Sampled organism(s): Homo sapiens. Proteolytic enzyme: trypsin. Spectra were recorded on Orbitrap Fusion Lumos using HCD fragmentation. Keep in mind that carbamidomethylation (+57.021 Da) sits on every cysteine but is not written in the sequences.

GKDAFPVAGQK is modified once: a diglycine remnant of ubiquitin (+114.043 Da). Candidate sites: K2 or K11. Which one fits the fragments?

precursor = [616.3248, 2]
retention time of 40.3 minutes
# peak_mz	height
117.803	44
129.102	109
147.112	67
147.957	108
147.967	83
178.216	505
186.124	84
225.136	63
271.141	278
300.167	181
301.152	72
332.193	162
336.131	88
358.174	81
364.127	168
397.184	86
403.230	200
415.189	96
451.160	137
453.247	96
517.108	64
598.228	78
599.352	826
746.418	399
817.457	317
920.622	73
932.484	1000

What is seen for y6 at 599.352, y7 at 746.418 and y9 at 932.484 fits K2 and does not fit K11. Modified at K2: GK[GG]DAFPVAGQK.

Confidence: almost certain, 99%
Marked peaks:
* 147.112 = y1
* 332.193 = y3
* 403.230 = y4
* 599.352 = y6
* 746.418 = y7
* 817.457 = y8
* 932.484 = y9
* 300.167 = b2
* 129.102 = y1-H2O
* 397.184 = b3-H2O
* 358.174 = internal-K[GG]D
* 453.247 = internal-PVAGQ